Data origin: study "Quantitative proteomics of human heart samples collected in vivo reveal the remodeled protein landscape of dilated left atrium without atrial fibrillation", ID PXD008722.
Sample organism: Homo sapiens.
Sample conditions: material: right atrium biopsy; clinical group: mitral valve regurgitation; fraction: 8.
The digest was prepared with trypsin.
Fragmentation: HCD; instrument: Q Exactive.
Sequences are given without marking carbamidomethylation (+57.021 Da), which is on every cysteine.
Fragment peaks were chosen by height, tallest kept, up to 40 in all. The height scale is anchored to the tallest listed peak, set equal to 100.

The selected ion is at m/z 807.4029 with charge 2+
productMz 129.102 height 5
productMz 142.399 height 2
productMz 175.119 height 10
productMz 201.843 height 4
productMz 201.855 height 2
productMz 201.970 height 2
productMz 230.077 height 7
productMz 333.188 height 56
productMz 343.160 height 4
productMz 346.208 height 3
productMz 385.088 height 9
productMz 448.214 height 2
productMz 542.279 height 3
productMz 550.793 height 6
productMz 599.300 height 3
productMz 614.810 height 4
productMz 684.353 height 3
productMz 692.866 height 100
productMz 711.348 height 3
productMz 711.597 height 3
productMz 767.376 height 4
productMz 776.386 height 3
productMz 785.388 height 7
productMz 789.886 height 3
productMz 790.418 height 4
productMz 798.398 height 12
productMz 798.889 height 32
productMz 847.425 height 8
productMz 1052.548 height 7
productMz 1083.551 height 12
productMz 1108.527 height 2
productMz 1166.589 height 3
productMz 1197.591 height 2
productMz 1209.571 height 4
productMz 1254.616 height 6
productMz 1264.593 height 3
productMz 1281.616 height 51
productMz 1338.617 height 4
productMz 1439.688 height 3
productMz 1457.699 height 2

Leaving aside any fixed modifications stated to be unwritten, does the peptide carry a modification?
The answer is no.

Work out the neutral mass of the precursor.
1612.791 Da; that is (m/z − 1.00728) times 2.

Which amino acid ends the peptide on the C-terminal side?
Arginine (R).

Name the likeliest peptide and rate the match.
  NDLGNPRGTLQDGTR (prob. 0.99)

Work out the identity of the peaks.
| m/z | ion |
|---|---|
| 175.119 | y1 |
| 333.188 | y3 |
| 448.214 | y4 |
| 847.425 | y8 |
| 550.793 | y10^2 |
| 692.866 | y13^2 |
| 230.077 | b2 |
| 343.160 | b3 |
| 767.376 | b7 |
| 1166.589 | b11 |
| 1281.616 | b12 |
| 1439.688 | b14 |
| 1083.551 | y10-17 |
| 542.279 | y10-17^2 |
| 1197.591 | y11-17 |
| 599.300 | y11-17^2 |
| 1254.616 | y12-17 |
| 684.353 | y13-17^2 |
| 1264.593 | b12-17 |
| 711.348 | b14-18^2 |
| 798.398 | prec-18^2 |
| 798.889 | prec-17^2 |

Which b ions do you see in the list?
b2, b3, b7, b11, b12 and b14.

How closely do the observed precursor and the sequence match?
The mass error is -0.3 ppm, as the calculated m/z is 807.4031.

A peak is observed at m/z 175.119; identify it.
For m/z 175.119, the assignment is y1: the last residue (R), charge 1+.